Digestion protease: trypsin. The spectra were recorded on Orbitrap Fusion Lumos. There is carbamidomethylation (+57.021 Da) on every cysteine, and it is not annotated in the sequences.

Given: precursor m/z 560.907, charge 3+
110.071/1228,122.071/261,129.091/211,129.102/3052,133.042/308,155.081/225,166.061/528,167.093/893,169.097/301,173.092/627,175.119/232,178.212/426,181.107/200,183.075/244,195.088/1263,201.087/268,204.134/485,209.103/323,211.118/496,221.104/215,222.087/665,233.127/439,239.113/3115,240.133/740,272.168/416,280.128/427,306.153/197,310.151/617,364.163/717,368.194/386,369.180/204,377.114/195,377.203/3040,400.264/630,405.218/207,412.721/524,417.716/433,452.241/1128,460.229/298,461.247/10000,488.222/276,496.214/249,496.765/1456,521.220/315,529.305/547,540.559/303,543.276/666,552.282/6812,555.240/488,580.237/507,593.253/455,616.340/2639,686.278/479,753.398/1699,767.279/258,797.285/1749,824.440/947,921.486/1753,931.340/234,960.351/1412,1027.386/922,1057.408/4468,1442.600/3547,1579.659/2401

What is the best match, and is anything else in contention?
THAGEKPYGCSECGK
Conf.: 99%

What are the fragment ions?
Imm-H: 110.071
y1-H2O: 129.102
Imm-C(cam): 133.042
y2: 204.134
a2: 211.118
b2-H2O: 221.104
b2: 239.113
b3: 310.151
y3: 364.163
internal CSE: 377.114
b5: 496.214
y5: 580.237
y10²⁺: 593.253
y7: 797.285
y8: 960.351
y9: 1057.408
y13: 1442.600
y14: 1579.659

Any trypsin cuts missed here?
No site was missed.

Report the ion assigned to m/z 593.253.
Ion: y10²⁺. m/z: 593.253. Corresponds to the last 10 residues (KPYGCSECGK), charge 2+.